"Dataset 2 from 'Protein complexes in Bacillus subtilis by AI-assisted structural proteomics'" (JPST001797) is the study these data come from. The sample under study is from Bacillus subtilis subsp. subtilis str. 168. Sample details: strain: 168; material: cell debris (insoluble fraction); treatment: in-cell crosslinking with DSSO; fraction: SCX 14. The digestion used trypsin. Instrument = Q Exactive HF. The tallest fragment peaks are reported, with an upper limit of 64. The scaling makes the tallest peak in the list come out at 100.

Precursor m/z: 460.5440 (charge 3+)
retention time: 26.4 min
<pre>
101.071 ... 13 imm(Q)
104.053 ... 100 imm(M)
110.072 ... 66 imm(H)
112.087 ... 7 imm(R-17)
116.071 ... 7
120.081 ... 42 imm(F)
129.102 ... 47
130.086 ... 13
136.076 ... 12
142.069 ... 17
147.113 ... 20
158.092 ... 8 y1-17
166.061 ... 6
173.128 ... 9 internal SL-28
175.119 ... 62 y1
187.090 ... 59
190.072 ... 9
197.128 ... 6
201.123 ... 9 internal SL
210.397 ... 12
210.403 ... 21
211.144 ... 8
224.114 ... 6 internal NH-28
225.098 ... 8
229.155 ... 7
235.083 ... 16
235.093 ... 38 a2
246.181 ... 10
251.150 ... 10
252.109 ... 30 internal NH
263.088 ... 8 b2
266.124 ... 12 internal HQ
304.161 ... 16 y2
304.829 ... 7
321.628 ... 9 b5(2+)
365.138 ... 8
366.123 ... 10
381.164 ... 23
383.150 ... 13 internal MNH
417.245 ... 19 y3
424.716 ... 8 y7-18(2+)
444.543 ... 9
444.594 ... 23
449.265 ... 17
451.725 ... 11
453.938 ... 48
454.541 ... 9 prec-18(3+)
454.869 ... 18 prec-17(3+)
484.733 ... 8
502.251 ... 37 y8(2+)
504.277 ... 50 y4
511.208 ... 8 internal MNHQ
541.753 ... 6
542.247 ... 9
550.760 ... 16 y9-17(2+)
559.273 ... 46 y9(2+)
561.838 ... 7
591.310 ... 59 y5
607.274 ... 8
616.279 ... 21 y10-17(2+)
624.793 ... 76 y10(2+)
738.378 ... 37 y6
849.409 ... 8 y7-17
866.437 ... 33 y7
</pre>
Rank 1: MMNHQFSSLER (very high)
Modifications: none
Molecular formula: C57H90N18O18S2
Mass error: -1.5 ppm
From protein: Aerobic glycerol-3-phosphate dehydrogenase (glpD, P18158)
Location: 1-11
Organism: Bacillus subtilis
Precursor neutral mass: 1378.610 Da